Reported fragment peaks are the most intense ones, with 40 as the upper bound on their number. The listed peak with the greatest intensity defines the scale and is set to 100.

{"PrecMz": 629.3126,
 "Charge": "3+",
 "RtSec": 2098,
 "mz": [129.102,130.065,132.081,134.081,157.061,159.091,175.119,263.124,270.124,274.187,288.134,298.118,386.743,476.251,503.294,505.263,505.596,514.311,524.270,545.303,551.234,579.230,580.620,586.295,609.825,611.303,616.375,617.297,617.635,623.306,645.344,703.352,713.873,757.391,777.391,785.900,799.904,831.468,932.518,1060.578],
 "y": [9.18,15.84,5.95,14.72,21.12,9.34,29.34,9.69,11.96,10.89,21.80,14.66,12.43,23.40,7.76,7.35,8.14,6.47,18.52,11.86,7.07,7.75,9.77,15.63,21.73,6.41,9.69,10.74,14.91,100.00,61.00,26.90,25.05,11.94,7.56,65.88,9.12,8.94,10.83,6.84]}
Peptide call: EWGSHAQ(deam)TSQ(deam)IQSIRR [85%] / EWGSHAQ(deam)TSQIQ(deam)SIRR [10%]
Same sequence; the site is what is uncertain.
Modified residues: deamidation on Q7 and deamidation on Q10
Chemical formula: C79H124N26O28
Precursor mass error: +4.3 ppm
Share of listed intensity explained: 64%
Bond coverage: 9 of 15
Protein match: Beta-crystallin A3 (CRYBA1, P05813)
Precursor neutral mass: 1884.916 Da
Order not fixed by the main ion series: T8-Q10, I11-R15
Interpreted peaks, assuming the first:
  623.31 prec-H2O³⁺
  785.90 y14²⁺
  645.34 y11²⁺
  175.12 y1
  713.87 y12²⁺
  288.13 a2
  609.83 y10²⁺
  524.27 y14³⁺
  586.30 y15³⁺
  298.12 b2-H2O
  386.74 y6²⁺
  757.39 y13²⁺
  545.30 y9²⁺
  159.09 immonium W
  505.60 y13³⁺ isotope
  579.23 b5-H2O
  777.39 y14-NH3²⁺
  505.26 y13³⁺
  514.31 y4-NH3

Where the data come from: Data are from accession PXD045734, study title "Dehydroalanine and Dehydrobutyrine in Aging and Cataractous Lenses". This one is from Homo sapiens. Sample details: material: lens fiber cells; extract: urea-insoluble fraction; lens region: outer nucleus. Proteins were digested with trypsin. MS instrument: Q Exactive | fragmentation: HCD.